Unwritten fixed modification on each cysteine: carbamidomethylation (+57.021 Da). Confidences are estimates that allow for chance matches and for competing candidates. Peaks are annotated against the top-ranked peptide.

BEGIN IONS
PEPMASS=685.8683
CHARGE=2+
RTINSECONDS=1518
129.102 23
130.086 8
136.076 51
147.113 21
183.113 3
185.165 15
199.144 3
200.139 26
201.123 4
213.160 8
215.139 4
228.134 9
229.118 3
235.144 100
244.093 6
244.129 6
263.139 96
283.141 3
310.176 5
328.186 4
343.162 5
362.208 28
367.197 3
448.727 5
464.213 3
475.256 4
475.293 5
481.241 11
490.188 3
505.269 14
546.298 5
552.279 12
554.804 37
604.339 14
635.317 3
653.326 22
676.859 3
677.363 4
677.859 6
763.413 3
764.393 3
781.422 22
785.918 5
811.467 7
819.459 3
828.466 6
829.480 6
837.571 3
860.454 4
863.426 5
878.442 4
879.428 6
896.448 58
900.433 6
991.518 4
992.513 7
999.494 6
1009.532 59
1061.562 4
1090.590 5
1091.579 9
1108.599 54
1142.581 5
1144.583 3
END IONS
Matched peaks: y1 +K 147.113, y2 +Y 310.176, y3 +G 367.197, y4 +N 481.241, y5 +A 552.279, y6 +T 653.326, y7 +K 781.422, y8 +D 896.448, y8 2+ 448.727, y9 +L 1009.532, y9 2+ 505.269, y10 +V 1108.599, y10 2+ 554.804, y11 2+ +V 604.339, b2 +YV 263.139, b3 +V 362.208, b4 +L 475.293, b7 +DKT 819.459, b10 +ANG 1061.562, y1-H2O 129.102, y1-NH3 130.086, y4-NH3 464.213, y6-H2O 635.317, y7-H2O 763.413, y7-NH3 764.393, y8-H2O 878.442, y8-NH3 879.428, y9-H2O 991.518, y9-NH3 992.513, y10-H2O 1090.590, y10-NH3 1091.579, a2 235.144, p-H2O 2+ 676.859, p-NH3 2+ 677.363, internal VL-CO 185.165, internal VV 199.144, internal LD-CO 201.123, internal VL 213.160, internal LD 229.118, internal DK 244.129, internal VLD 328.186, immonium Y 136.076, p-NH3 2+ M+1 677.859
Best candidate: YVVLDKTANGYK (confident, 99%)
Mods: none; Molecular formula: C63H99N15O19; Precursor error: -1.5 ppm; Matched intensity: 86%; Cleavages seen: 11 of 11; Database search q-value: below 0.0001; Observed mass: 1369.722 Da; Order not fixed by the main ion series: none

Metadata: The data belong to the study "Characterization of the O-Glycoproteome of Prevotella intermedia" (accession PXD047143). The sample derives from Prevotella intermedia ATCC 25611 = DSM 20706. Digestion enzyme: trypsin. Which instrument? Orbitrap Fusion Lumos.